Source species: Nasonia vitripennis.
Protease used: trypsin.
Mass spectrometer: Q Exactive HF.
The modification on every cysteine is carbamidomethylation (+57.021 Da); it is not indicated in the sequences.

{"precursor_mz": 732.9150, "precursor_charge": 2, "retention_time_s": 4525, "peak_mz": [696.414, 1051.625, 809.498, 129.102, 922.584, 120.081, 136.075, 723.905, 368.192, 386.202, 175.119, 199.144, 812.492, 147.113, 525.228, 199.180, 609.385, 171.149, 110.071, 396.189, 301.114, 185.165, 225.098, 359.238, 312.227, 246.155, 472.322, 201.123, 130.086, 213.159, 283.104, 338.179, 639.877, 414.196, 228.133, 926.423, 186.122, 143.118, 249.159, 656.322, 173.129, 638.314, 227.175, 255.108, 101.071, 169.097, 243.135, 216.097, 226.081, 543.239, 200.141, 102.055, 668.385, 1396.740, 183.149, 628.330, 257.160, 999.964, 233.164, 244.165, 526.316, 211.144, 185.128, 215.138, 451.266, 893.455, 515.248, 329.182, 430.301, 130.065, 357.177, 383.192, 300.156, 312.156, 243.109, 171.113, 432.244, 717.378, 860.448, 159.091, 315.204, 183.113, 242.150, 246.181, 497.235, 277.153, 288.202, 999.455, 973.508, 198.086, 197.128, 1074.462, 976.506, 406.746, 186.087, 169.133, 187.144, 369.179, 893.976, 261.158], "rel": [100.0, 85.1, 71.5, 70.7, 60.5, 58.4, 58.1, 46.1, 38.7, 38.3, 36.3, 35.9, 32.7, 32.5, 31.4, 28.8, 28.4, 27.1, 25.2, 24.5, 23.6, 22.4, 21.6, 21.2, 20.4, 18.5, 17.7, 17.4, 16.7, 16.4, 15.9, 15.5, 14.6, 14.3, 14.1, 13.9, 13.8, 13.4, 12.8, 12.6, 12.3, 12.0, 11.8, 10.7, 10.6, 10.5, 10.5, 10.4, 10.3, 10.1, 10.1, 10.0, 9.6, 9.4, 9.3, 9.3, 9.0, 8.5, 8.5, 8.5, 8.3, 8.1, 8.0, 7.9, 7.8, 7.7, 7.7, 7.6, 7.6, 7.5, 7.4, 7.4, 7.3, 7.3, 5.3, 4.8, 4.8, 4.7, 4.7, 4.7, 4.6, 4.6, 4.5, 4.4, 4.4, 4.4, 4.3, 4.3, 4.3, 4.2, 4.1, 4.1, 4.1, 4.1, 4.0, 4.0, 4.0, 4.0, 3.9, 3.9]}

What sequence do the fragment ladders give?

With m/z 732.9150 and charge 2+, the precursor has a neutral mass of 1463.815 Da.

We read the y series from the C-terminus, starting from water plus a proton (19.018):
y1 175.119: +156.101 = R
y2 246.155: +71.036 = A
y3 359.238: +113.083 = L/I
y4 472.322: +113.084 = L/I
y5 609.385: +137.063 = H
y6 696.414: +87.029 = S
y7 809.498: +113.084 = L/I
y8 922.584: +113.086 = L/I
y9 1051.625: +129.041 = E
From the last y ion to the whole peptide (MH+): 413.20 = an open gap

b ions read from the N-terminal end; the starting point is a proton (1.007):
b ion 301.114: +300.107 = a mass that would fit H + Y, or N + W
b ion 414.196: +113.082 = L/I
b ion 543.239: +129.043 = E
b ion 656.322: +113.083 = L/I

So far the sequence reads <300.107>LELLSHLLAR, with masses in place of the unread parts. L = Leu or Ile.

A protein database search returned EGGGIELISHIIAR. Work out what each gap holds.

Gap 300.107 -> EGGG (300.107)
Peptide mass: 1463.810 Da (calculated).

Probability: 99%
Fragment ions:
m/z 102.055: a1+
m/z 110.071: imm H
m/z 143.118: int(GI-CO)
m/z 171.113: int(GI)
m/z 173.129: int(IS-CO)
m/z 175.119: y1+
m/z 183.113: int(IS-H2O)
m/z 185.128: int(IA)
m/z 199.180: int(LI-CO)
m/z 201.123: int(IS)
m/z 215.138: int(IE-CO)
m/z 216.097: a3+
m/z 225.098: int(SH)
m/z 226.081: b3-H2O+
m/z 227.175: int(LI)
m/z 228.133: int(GGI)
m/z 243.135: int(IE)
m/z 246.155: y2+
m/z 283.104: b4-H2O+
m/z 300.156: int(GIE)
m/z 301.114: b4+
m/z 338.179: int(ISH)
m/z 357.177: int(GGIE)
m/z 359.238: y3+
m/z 386.202: a5+
m/z 396.189: b5-H2O+
m/z 414.196: b5+
m/z 451.266: int(LISH)
m/z 472.322: y4+
m/z 515.248: a6+
m/z 525.228: b6-H2O+
m/z 526.316: y9++
m/z 543.239: b6+
m/z 609.385: y5+
m/z 628.330: a7+
m/z 638.314: b7-H2O+
m/z 639.877: y12++
m/z 656.322: b7+
m/z 668.385: y13++
m/z 696.414: y6+
m/z 723.905: precursor-H2O++
m/z 809.498: y7+
m/z 922.584: y8+
m/z 1051.625: y9+